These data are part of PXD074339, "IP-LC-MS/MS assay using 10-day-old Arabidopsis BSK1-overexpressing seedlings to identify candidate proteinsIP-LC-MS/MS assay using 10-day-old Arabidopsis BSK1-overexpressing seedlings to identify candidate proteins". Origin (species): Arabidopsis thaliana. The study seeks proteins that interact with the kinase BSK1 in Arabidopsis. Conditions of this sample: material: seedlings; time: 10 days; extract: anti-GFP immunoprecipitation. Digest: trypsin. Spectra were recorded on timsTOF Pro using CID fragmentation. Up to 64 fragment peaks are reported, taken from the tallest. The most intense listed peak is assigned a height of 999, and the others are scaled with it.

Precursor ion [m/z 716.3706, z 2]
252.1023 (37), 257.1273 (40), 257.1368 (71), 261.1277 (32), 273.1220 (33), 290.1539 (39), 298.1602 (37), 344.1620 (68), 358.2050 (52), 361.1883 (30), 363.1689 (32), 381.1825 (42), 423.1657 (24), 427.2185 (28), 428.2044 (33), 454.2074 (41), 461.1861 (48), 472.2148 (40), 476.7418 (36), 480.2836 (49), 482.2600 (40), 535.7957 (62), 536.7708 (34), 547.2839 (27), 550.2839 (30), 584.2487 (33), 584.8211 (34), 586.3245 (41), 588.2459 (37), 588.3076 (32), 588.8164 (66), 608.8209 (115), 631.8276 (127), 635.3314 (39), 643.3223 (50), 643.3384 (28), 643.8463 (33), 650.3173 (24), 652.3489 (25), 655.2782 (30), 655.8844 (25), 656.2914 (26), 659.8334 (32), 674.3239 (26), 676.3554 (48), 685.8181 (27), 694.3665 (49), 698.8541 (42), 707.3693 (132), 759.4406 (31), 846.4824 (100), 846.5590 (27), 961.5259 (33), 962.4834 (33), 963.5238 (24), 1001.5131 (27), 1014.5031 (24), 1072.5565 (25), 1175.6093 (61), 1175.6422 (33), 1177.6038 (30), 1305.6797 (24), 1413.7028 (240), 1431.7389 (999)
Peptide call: (cam)-AQSQNSLVEKDR (40%) / something else (60%)
Observed mass: 1430.727 Da
What each peak is: 257.1273 b_2; 273.1220 y_2-NH3; 344.1620 b_3; 454.2074 b_4-H2O; 472.2148 b_4; 535.7957 y_9-H2O 2+; 547.2839 y_4; 588.3076 y_10 2+; 643.3223 y_11-H2O 2+; 652.3489 y_11 2+; 655.2782 b_6-H2O; 707.3693 precursor-H2O 2+; 759.4406 y_6; 846.4824 y_7; 1014.5031 b_9; 1175.6093 y_10